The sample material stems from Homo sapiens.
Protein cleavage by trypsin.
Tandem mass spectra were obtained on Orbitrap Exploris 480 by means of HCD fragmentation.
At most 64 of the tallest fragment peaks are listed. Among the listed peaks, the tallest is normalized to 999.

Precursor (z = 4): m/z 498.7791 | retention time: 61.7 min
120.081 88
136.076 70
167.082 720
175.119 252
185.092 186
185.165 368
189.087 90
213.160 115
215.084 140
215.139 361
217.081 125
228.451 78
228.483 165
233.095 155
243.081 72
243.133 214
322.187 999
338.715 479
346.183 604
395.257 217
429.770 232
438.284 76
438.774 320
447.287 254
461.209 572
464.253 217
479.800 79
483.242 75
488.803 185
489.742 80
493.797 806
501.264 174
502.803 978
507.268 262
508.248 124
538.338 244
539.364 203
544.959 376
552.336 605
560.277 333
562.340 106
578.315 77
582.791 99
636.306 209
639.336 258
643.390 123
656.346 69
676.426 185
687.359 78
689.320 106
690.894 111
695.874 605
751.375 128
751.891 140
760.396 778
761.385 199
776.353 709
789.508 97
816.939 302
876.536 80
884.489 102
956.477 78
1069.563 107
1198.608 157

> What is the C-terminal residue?
Arginine, i.e. R.

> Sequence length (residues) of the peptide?
Length: 18 residues.

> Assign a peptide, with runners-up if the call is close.
RVGLIHISQVISEVDGNR - 99%

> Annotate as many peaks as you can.
175.12 is y1; 185.17 is int(VI-CO); 189.09 is int(SE-CO); 213.16 is int(VI); 217.08 is int(SE); 338.72 is b6^2; 346.18 is y3; 395.26 is b7^2; 429.77 is b8-H2O^2; 438.77 is b8^2; 461.21 is y4; 493.80 is b9-H2O^2; 502.80 is b9^2; 539.36 is b5; 552.34 is b10^2; 560.28 is y5; 643.39 is b12-H2O^2; 676.43 is b6; 689.32 is y6; 776.35 is y7; 789.51 is b7; 876.54 is b8